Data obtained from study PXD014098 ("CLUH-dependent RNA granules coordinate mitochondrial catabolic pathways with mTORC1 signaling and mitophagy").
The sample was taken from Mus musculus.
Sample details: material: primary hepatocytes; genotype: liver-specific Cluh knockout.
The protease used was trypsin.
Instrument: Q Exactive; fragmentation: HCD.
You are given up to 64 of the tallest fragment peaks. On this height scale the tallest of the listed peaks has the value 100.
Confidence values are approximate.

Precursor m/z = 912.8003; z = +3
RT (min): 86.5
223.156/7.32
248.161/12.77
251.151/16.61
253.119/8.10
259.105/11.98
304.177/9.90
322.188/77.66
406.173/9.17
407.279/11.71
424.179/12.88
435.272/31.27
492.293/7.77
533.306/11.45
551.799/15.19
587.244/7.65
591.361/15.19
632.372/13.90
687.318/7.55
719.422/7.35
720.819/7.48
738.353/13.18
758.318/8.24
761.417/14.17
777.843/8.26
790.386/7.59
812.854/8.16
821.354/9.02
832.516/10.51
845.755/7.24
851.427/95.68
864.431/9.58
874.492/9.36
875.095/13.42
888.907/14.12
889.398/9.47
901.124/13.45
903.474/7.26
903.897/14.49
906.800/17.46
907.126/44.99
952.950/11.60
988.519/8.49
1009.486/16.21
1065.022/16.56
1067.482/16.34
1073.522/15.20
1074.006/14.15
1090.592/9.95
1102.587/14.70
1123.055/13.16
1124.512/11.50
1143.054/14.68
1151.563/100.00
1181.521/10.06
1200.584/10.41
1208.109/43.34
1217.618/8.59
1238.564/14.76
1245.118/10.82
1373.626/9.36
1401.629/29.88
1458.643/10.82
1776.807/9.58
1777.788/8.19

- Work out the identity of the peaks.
  internal HL-CO at 223.156; y_2 at 248.161; internal HL at 251.151; b_3-H2O at 304.177; b_3 at 322.188; a_4 at 407.279; b_4 at 435.272; b_5 at 492.293; y_4 at 533.306; y_9^2 at 551.799; b_6 at 591.361; y_5 at 632.372; b_7 at 719.422; y_12^2 at 738.353; y_6 at 761.417; b_8 at 832.516; y_22^3 at 851.427; y_7 at 874.492; y_15^2 at 888.907; prec-H2O^3 at 906.800; prec-NH3^3 at 907.126; y_16^2 at 952.950; y_17^2 at 1009.486; y_18^2 at 1073.522; y_9 at 1102.587; y_19^2 at 1123.055; y_20-NH3^2 at 1143.054; y_20^2 at 1151.563; y_10-NH3 at 1200.584; y_21^2 at 1208.109; y_10 at 1217.618; b_22^2 at 1245.118; y_15 at 1776.807

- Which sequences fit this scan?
  LAHLGVQIKGEDEEDNNLEVRETK 99%